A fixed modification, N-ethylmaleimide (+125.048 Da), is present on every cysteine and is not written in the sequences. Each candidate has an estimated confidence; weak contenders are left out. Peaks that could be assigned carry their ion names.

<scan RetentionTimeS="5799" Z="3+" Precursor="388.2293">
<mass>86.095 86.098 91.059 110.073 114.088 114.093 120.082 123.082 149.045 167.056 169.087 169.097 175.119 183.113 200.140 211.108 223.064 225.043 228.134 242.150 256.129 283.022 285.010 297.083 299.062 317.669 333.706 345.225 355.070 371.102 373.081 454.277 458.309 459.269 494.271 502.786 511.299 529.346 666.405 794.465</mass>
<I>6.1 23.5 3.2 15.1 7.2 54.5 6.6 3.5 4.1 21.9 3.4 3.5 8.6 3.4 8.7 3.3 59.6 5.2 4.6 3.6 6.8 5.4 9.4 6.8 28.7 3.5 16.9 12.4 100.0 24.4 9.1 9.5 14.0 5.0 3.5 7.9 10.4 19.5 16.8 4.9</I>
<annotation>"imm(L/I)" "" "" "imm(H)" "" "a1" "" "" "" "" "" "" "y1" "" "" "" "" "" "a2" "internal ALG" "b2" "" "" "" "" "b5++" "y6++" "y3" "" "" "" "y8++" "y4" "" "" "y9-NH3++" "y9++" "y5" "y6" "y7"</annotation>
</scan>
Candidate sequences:
  (ac)-VNLQHALGLR: probable
Formula: C51H87N17O14
Intensity explained: 38%
Bonds covered: 8 of 9
Stretches of unproven order: G8-L9

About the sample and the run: Biological source: Drosophila melanogaster. Sample conditions: strain: S2R+; material: cells; silac mix: Hakai knockdown (heavy) vs lacZ control knockdown (light), forward. The proteins had been digested by trypsin. Mass spectrometer Q Exactive Plus, fragmentation HCD.